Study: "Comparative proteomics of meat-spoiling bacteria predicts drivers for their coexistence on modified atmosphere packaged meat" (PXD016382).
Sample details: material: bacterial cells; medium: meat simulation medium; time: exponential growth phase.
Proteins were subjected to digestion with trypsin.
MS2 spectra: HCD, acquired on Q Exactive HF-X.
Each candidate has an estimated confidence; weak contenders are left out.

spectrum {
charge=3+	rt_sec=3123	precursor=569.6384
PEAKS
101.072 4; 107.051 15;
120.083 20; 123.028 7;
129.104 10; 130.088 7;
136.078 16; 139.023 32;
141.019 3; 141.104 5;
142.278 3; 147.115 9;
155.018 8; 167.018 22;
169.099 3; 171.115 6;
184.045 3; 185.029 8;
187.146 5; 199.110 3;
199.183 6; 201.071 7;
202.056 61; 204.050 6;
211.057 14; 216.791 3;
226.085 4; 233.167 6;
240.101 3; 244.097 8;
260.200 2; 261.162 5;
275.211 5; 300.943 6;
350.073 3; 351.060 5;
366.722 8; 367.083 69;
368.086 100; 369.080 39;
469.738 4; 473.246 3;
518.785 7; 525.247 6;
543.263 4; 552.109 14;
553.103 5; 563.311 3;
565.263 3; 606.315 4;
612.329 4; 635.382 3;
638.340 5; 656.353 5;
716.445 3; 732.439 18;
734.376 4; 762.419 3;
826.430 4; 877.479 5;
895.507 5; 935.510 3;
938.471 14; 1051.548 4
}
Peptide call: PASWTLIGFQDTDKK
Reliability: high
Not ruled out: none
Share of listed intensity explained: 17%; Bonds covered: 8 of 14; Protein: Cytochrome ubiquinol oxidase subunit I (RAK27_00755, A0AAW9JXV2); Observed mass: 1705.893 Da; Specificity: one end was not made by the enzyme
Peak labels:
101.072,Imm-Q
120.083,Imm-F
129.104,y1-H2O
130.088,y1-NH3
141.104,a2
147.115,y1
169.099,b2
275.211,y2
469.738,y8++
525.247,b5-H2O
543.263,b5
606.315,y5
638.340,b6-H2O
656.353,b6
734.376,y6
938.471,y8
1051.548,y9